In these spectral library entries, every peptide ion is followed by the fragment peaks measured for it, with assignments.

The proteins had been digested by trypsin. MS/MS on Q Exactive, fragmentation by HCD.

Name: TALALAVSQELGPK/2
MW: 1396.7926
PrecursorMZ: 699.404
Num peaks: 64
101.071 204 Imm-Q
102.055 126 Imm-E
110.071 385
120.081 824
127.087 122
129.102 655 y1-H2O
130.065 276
130.086 266 y1-NH3
136.075 394
141.102 151
143.118 111
145.097 340 a2
147.112 358 y1
155.081 130 b2-H2O
157.097 132
157.133 309 int. AL-CO
159.091 967
169.097 219
169.134 107
173.092 999 b2
175.119 110
185.128 445 int. AL
186.124 138
187.086 104
211.143 116
215.140 103 int. EL-CO
216.097 144 int. SQ
217.082 229
226.118 158
235.083 98
241.154 209
243.134 128 int. EL
244.165 285 y2
252.109 191
256.165 203 int. ALA
268.165 293 b3-H2O
283.144 107
286.175 696 b3
294.180 102
300.156 107 int. ELG
301.186 523 y3
312.192 119
316.150 114
324.229 110
339.202 284 b4-H2O
357.214 371 b4
410.240 117
414.271 239 y4
428.250 110
470.293 120 b5
480.259 96
543.311 102 y5
658.850 282
659.359 361
758.402 581 y7
805.390 126
839.561 139
857.470 586 y8
865.422 195
928.512 583 y9
1041.583 272 y10
1078.495 97
1112.632 171 y11
1113.614 100
P(correct): 0.99

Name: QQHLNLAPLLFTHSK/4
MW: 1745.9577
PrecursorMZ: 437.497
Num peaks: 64
110.071 629 Imm-H
120.080 999 Imm-F
129.101 68 y1-H2O
136.075 223
147.112 73 y1
157.133 93 int. LA-CO
183.148 778 int. PL-CO
185.128 77 int. LA
191.117 112
195.086 80
201.122 218
207.112 96 y5+++
211.142 367 int. PL
219.112 80
225.097 171 int. HS
234.144 174 y2
239.112 214 b2-H2O
280.133 67
294.131 75
302.152 337 b5-H2O++
302.649 147
311.156 135 b5++
324.226 56 int. PLL
336.181 105
336.676 115
344.696 156
345.193 58
353.192 155 y3-H2O
353.701 179
358.694 181 b6-H2O++
359.188 177 b6-NH3++
365.190 95 int. HLN
367.701 207 b6++
371.202 300 y3
376.170 63 b3-H2O
377.156 174 b3-NH3
386.180 100 int. FTH
394.212 129 b7-H2O++
394.708 171 b7-NH3++
403.217 188 b7++
443.232 137 b8-NH3++
451.743 93 b8++
454.236 78 y4-H2O
471.771 98 y8++
472.250 185 y4
490.239 104 b4-NH3
576.286 81
586.291 78
598.328 70
601.302 140 y5-H2O
603.295 96 b5-H2O
604.280 574 b5-NH3
619.316 422 y5
621.308 194 b5
645.350 86
714.384 81 y6-H2O
717.367 221 b6-NH3
718.361 57
732.399 321 y6
787.411 136 b7-H2O
788.403 132 b7-NH3
805.434 242 b7
845.478 100 y7
942.533 67 y8
P(correct): 0.99

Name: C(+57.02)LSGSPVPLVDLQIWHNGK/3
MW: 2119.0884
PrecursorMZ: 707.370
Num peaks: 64
104.053 77
110.071 111 Imm-H
115.086 54
120.080 52
129.102 74 y1-H2O
130.086 45 y1-NH3
133.043 222 a1
136.075 82
147.112 68 y1
155.117 91
161.038 104
169.133 224 int. PV-CO
171.112 46
183.112 77 int. LS-H2O
183.148 419 int. PL-CO
185.091 35 int. SP
197.128 79 int. PV
201.106 48
201.123 47 int. LS
211.143 293 int. PL
229.100 108
233.128 86
246.126 999 a2
251.120 36
261.122 43
262.139 78
274.121 150 b2
284.196 47
286.138 35
310.211 54 int. VPL
318.175 71 y3
329.144 38 int. SGSP
361.154 101 b3
393.179 52
414.685 41
425.237 106 int. PLVD
428.214 36
443.757 102
455.234 142 y4
487.196 40 b5-H2O
503.198 40
504.206 51
563.284 155
574.273 44
602.268 75 b6
641.310 95 y5
666.376 52 int. PLVDLQ
676.361 155
683.312 50 b7-H2O
697.322 47
701.322 45 b7
701.875 35 y12-NH3++
710.385 188 y12++
731.312 118
754.394 65 y6
789.446 58
799.406 42
882.444 39 y7
886.503 146
995.524 46 y8
1110.549 62 y9
1209.621 49 y10
1419.790 103 y12
1420.761 81
P(correct): 0.99